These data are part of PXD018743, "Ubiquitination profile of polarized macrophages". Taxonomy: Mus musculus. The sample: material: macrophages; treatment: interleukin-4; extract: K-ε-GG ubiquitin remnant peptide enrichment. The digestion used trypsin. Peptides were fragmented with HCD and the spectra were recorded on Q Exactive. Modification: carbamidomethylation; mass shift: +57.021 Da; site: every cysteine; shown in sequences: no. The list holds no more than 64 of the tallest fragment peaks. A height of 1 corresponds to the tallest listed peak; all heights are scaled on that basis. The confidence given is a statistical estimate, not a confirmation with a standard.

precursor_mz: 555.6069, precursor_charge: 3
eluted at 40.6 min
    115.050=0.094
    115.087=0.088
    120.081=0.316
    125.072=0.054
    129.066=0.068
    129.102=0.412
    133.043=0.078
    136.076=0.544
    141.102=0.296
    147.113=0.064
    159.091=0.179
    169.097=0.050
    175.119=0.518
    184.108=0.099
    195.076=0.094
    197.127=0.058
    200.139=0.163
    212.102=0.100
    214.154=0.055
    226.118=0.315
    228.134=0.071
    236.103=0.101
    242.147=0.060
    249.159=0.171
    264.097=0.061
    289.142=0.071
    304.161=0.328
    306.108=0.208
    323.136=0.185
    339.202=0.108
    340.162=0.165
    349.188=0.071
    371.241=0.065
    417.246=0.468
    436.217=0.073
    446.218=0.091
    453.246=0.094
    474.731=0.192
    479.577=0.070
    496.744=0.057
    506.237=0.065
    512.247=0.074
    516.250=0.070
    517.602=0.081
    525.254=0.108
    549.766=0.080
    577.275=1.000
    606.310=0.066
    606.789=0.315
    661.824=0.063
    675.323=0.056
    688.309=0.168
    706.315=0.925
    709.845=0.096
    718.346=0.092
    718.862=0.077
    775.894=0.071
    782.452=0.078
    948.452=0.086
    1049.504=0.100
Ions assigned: 175.119 y1, 304.161 y2, 417.246 y3, 577.275 y4, 289.142 y4²⁺, 706.315 y5, 948.452 y6, 474.731 y6²⁺, 1049.504 y7, 525.254 y7²⁺, 606.789 y8²⁺, 775.894 y11²⁺, 212.102 b2, 340.162 b3, 453.246 b4, 688.309 y5-H2O, 516.250 y7-H2O²⁺, 718.346 y10-H2O²⁺, 195.076 b2-NH3, 323.136 b3-NH3, 436.217 b4-NH3, 184.108 a2, 214.154 int(QL-CO), 226.118 int(PQ), 242.147 int(QL), 339.202 int(PQL), 133.043 immonium C(cam), 136.076 immonium Y
Peptide: NPQLYTK[GG]ECLER
Confidence in the match: secure, 99%
Modified residues: a diglycine remnant of ubiquitin on K7
Formula: C70H113N21O24S
Precursor error: +0.0 ppm
Share of listed intensity explained: 65%
Taxon: Mus musculus